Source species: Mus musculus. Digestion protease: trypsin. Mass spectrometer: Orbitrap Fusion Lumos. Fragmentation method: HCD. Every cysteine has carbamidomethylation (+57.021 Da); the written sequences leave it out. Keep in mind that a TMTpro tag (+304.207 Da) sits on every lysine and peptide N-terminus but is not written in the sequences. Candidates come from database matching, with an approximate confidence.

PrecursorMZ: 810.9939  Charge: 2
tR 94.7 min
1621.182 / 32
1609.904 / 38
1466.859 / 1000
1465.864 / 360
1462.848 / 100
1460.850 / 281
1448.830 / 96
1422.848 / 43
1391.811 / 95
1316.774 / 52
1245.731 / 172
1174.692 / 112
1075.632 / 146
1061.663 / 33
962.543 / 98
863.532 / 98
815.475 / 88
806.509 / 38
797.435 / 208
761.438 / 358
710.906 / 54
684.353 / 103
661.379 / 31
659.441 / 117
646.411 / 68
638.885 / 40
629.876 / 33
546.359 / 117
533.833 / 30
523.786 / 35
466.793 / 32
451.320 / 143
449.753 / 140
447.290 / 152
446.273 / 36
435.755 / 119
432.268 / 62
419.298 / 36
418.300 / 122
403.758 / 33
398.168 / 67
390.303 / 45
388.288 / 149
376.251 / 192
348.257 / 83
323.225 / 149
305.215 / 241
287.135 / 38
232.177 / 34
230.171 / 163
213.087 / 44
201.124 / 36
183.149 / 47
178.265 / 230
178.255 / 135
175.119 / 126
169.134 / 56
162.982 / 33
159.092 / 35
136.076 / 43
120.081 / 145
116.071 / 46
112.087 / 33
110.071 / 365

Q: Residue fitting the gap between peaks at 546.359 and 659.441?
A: A difference of 113.082 is observed; it matches leucine or isoleucine (L/I), residue mass 113.084.

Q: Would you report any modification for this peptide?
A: No, none to report.

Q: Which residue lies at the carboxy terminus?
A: Arginine, i.e. R.

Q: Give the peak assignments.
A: R-NH3 immonium 112.087, F immonium 120.081, y1 175.119, tag ion 305.215, a1 348.257, b1 376.251, a2 419.298, y4 446.273, b2 447.290, b3 546.359, b4 659.441, b5 806.509, y8 815.475, b6 863.532, y9 962.543, b8 1061.663, y10 1075.632, y11 1174.692, y12 1245.731

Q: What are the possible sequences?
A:
1. AAVLFGVVNTVAR (firm)

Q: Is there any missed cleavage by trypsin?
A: Zero missed sites.